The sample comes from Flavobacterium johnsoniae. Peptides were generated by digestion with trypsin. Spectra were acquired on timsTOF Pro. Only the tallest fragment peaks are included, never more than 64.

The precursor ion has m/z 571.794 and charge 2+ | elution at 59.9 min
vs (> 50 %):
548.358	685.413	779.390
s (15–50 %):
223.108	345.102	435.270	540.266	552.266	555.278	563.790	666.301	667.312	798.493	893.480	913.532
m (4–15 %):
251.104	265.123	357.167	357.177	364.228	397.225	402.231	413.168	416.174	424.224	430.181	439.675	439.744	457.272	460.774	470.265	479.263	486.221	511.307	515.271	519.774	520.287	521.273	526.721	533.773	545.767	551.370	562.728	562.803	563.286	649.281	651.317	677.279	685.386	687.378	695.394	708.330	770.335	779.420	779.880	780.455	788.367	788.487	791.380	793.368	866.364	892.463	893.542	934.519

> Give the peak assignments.
552.266: y4, 666.301: y5, 779.390: y6, 892.463: y7, 251.104: b2, 649.281: y5-NH3, 223.108: a2, 563.286: parent-NH3++, 563.790: parent-NH3++ 13C

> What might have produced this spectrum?
SYLLNEFEK (confidence 98%)

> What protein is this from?
Tryptophan 2,3-dioxygenase (BKM63_04830, A0A1J7CCK5), residues 195 to 203; it is shared, with other genes numbering 1.

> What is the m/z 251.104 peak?
Assignment for m/z 251.104: b2, i.e. the first 2 residues (SY), charge 1+.

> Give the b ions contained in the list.
b2.